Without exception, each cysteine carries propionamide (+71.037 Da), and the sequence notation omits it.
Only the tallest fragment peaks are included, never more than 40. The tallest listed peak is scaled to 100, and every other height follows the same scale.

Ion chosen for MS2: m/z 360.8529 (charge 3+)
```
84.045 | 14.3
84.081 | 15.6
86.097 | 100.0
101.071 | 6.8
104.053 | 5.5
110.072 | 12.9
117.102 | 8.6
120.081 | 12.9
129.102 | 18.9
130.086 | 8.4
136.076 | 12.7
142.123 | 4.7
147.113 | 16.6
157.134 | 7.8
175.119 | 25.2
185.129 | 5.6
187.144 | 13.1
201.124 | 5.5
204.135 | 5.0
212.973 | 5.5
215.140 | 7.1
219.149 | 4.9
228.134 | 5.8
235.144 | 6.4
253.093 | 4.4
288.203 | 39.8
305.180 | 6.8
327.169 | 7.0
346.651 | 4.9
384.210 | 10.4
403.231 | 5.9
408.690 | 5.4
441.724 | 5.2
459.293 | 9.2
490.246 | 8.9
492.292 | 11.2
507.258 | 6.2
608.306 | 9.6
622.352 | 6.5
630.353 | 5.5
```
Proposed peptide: TPDHGGLDLR (very high)
Chemical formula: C45H73N15O16
Calculated mass: 1079.5360 Da
Explained intensity: 48%
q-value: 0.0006
Order not fixed by the main ion series: G5-L7
Ion assignments:
175.12 y1+ +R
288.20 y2+ +L
403.23 y3+ +D
630.35 y6+ +GGL
384.21 y7++ +H
441.72 y8++ +D
490.25 y9++ +P
327.17 y9+++
228.13 int. GGL
253.09 int. DH
86.10 immonium L/I
110.07 immonium H

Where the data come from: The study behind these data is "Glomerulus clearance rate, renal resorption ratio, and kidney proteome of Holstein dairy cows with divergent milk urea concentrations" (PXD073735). Organism of origin: Bos taurus. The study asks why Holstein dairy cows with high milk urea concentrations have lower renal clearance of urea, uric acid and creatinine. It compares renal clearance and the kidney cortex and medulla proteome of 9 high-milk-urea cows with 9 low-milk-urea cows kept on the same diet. Recorded for this sample: strain: German Holstein; material: kidney cortex and medulla; medium: total mixed ration, 15% crude protein. The peptides come from proteins digested with trypsin. MS/MS acquired on Q Exactive HF.